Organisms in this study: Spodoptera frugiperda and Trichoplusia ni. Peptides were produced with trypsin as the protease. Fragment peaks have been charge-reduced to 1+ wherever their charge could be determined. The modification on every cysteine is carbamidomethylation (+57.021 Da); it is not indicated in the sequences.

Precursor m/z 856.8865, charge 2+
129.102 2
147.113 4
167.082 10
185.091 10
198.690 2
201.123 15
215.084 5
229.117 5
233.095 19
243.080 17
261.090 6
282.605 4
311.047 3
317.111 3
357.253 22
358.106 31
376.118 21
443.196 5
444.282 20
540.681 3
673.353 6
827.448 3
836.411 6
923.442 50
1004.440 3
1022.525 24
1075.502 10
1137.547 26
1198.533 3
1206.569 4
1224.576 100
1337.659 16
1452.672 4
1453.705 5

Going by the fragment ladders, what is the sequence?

Precursor at m/z 856.8865 and 2+, hence neutral mass 1711.758 Da.

y ions in order from the C-terminus, measured from water plus a proton (19.018):
y1 147.113: +128.095 = K
y3 357.253: +210.140 = a gap consistent with L/I + P
y4 444.282: +87.029 = S
y6 673.353: +229.071 = a gap consistent with D + N
y7 836.411: +163.058 = Y
y8 923.442: +87.031 = S
y9 1022.525: +99.083 = V
y10 1137.547: +115.022 = D
y11 1224.576: +87.029 = S
y12 1337.659: +113.083 = L/I
Gap between the last y ion and the whole peptide (MH+): 375.11 = a gap, left open

b-ion series, N-terminus onward, starting at 1.007 (a proton):
b2 261.090: +260.083 = a gap consistent with E + M
b3 376.118: +115.028 = D

Sequence with mass gaps: [gap 260.083]DLSDVSY[gap 229.071]S[gap 210.140]K. L = Leu or Ile.

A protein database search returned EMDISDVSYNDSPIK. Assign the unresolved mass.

260.083 Da is EM, whose residues add up to 260.083.
229.071 Da is ND, whose residues add up to 229.070.
210.140 Da is PI, whose residues add up to 210.137.
Its calculated mass is 1711.761 Da, and the precursor gives 1711.758.

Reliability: near certain
Explained peaks: 129.102 -> y1-18, 147.113 -> y1, 167.082 -> internal-SP-18, 185.091 -> internal-SP, 201.123 -> internal-IS, 229.117 -> internal-DI, 233.095 -> a2, 243.080 -> b2-18, 261.090 -> b2, 317.111 -> internal-NDS, 357.253 -> y3, 358.106 -> b3-18, 376.118 -> b3, 444.282 -> y4, 673.353 -> y6, 836.411 -> y7, 923.442 -> y8, 1022.525 -> y9, 1137.547 -> y10, 1206.569 -> y11-18, 1224.576 -> y11, 1337.659 -> y12